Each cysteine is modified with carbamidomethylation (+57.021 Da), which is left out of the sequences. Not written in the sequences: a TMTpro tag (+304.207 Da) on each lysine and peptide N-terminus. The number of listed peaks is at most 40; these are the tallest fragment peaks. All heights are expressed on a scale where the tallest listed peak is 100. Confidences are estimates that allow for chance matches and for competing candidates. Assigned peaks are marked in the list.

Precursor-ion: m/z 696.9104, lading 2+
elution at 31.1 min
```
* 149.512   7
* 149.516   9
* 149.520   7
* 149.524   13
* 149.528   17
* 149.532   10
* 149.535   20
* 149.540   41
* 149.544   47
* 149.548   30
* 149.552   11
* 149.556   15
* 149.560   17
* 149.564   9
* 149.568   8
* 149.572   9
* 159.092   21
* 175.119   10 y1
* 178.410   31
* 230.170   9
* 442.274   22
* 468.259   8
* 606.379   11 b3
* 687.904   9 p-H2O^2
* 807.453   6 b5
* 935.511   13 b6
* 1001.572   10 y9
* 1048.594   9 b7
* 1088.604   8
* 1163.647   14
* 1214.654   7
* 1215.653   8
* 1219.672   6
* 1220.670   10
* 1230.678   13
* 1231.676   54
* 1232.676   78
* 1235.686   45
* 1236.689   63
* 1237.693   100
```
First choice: STLSNQLLGR
P(correct): 90%
PTMs: only the fixed ones
Monoisotopic mass: 1391.8057 Da
Mass error: +0.4 ppm
Bond coverage: 6 of 9
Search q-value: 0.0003
Source protein: GTPase Era, mitochondrial (ERAL1, O75616)
Residues: 127-136
Organism: Homo sapiens
Neutral mass: 1391.806 Da

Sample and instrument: The sample analysed here came from Homo sapiens. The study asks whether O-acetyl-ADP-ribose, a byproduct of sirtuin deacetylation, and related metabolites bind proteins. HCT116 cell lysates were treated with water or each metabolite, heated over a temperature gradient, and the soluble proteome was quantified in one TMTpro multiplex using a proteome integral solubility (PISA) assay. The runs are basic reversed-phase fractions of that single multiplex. Proteins were proteolysed with trypsin. Measured on Orbitrap Fusion Lumos (HCD).